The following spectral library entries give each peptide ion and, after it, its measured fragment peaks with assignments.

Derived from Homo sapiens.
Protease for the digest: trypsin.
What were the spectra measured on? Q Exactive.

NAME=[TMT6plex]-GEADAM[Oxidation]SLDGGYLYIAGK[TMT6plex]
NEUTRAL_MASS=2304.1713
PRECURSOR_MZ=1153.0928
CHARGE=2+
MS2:
136.076[18] (imm. Y)
178.251[10]
188.160[7]
230.170[65] (cleaved tag)
287.192[14] (b_1)
376.276[20] (y_1)
388.239[24] (a_2)
416.234[35] (b_2)
433.297[38] (y_2)
459.277[11] (a_3)
487.271[15] (b_3)
504.335[49] (y_3)
530.314[12]
574.304[16] (a_4)
602.298[100] (b_4)
617.418[22] (y_4)
645.340[7] (a_5)
673.336[36] (b_5)
756.372[23] (b_6-CH4SO)
780.482[25] (y_5)
789.391[5]
815.411[5]
825.394[8]
834.491[6]
843.405[17] (b_7-CH4SO)
893.566[11] (y_6)
907.403[5] (b_7)
928.489[5]
956.489[7] (b_8-CH4SO)
1056.627[5] (y_7)
1071.515[33] (b_9-CH4SO)
1121.094[8] (prec-CH4SO++)
1128.535[7] (b_10-CH4SO)
1170.671[17] (y_9)
1185.558[20] (b_11-CH4SO)
1320.629[10]
1348.619[14] (b_12-CH4SO)
1461.705[10] (b_13-CH4SO)
1485.810[5] (y_12)
1624.768[6] (b_14-CH4SO)
Assignment confidence: 99%